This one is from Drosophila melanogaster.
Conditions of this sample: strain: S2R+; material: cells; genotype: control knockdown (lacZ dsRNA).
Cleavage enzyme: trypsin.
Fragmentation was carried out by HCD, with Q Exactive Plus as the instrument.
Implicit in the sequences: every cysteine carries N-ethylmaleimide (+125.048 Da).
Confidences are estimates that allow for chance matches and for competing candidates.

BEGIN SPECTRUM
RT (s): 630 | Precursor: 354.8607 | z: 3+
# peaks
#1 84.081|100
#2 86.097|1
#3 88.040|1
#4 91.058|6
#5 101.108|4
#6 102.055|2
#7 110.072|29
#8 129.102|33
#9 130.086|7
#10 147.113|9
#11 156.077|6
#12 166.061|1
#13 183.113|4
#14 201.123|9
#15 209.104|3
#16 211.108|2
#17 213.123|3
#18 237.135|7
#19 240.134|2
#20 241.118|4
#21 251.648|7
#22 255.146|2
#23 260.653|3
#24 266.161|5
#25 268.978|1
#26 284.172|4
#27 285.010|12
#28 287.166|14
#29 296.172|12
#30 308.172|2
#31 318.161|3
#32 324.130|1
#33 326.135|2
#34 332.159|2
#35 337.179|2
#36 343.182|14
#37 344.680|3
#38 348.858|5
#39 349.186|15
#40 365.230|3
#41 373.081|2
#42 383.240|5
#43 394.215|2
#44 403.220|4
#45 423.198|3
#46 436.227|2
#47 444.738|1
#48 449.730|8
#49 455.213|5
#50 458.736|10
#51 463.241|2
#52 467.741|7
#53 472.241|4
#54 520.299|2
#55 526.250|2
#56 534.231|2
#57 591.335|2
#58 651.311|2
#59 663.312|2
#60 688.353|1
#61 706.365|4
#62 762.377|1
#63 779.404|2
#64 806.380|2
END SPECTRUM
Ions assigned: 84.081 (K-NH3 immonium) | 88.040 (D immonium) | 101.108 (a1) | 102.055 (E immonium) | 110.072 (H immonium) | 129.102 (y1-H2O) | 130.086 (y1-NH3) | 147.113 (y1) | 240.134 (b2-H2O) | 241.118 (b2-NH3) | 260.653 (y4^2+) | 266.161 (y2-H2O) | 284.172 (y2) | 296.172 (y5^2+) | 308.172 (AHV internal) | 324.130 (DAH internal) | 332.159 (b6-NH3^2+) | 344.680 (y6-H2O^2+) | 348.858 (precursor-H2O^3+) | 349.186 (precursor-NH3^3+) | 365.230 (y3-H2O) | 383.240 (y3) | 394.215 (y7-H2O^2+) | 403.220 (y7^2+) | 423.198 (VDAH internal) | 449.730 (b8-H2O^2+) | 455.213 (b4-NH3) | 458.736 (b8^2+) | 467.741 (y8^2+) | 472.241 (b4) | 520.299 (y4) | 526.250 (b5-NH3) | 591.335 (y5) | 663.312 (b6-NH3) | 688.353 (y6-H2O) | 706.365 (y6) | 762.377 (b7-NH3) | 779.404 (b7)
Peptide candidates:
1. KEVDAHVHK: 99%
PTMs: none
Elemental formula: C46H75N15O14
Calculated mass: 1061.5618 Da
Mass error: -1.4 ppm
Intensity explained: 74%
Cleavages seen: 8 of 8
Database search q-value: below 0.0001
Source protein: E3 SUMO-protein ligase RanBP2 (Nup358, A0A0B4K7J2)
Taxon: Drosophila melanogaster
Order taken from the database: none